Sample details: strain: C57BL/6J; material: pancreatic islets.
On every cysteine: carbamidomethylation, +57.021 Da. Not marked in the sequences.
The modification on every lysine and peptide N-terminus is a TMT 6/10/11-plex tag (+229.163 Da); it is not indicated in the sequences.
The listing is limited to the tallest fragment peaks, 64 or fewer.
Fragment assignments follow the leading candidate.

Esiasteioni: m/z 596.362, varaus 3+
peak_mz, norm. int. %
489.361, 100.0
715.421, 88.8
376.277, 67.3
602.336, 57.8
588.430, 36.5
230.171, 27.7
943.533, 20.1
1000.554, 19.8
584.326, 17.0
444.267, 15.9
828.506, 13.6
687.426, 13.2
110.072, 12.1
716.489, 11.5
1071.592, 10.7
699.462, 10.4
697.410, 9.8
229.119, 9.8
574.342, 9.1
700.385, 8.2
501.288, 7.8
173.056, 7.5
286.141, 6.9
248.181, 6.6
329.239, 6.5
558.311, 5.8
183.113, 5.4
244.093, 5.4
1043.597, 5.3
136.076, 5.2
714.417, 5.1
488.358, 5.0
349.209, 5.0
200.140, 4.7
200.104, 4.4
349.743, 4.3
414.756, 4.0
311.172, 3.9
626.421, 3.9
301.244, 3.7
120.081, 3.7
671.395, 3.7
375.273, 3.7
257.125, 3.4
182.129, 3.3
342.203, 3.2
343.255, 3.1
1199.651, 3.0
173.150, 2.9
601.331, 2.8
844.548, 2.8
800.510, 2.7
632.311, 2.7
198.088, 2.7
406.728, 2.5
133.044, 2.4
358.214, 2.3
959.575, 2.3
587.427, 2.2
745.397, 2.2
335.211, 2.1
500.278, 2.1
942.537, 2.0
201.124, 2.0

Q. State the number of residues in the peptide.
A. Residue count: 13.

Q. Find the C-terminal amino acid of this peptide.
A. That is lysine (K).

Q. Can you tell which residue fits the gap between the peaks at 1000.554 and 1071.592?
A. The gap equals 71.038 and corresponds to alanine (A), which has a residue mass of 71.037.

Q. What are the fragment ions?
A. y1 +K at 376.28 | y2 +L at 489.36 | y3 +V at 588.43 | y4 +Q at 716.49 | y6 +GA at 844.55 | y7 +D at 959.58 | b1 +V at 329.24 | b2 +N(+0.98) at 444.27 | b3 +G at 501.29 | b4 +T at 602.34 | b5 +L at 715.42 | b6 +L at 828.51 | b7 +D at 943.53 | b8 +G at 1000.55 | b9 +A at 1071.59 | b10 +Q at 1199.65 | y4-NH3 at 699.46 | b4-H2O at 584.33 | b5-H2O at 697.41 | a1 at 301.24 | a4 at 574.34 | a5 at 687.43 | a6 at 800.51 | a9 at 1043.60 | internal N(+0.98)G at 173.06 | internal AQ at 200.10 | internal LD-CO at 201.12 | internal LD at 229.12 | internal DGA at 244.09 | internal GAQ at 257.13 | internal LDG at 286.14 | internal LLD at 342.20 | whole tag at 230.17

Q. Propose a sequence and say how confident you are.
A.
1) VN(+0.98)GTLLDGAQVLK (prob. 99%)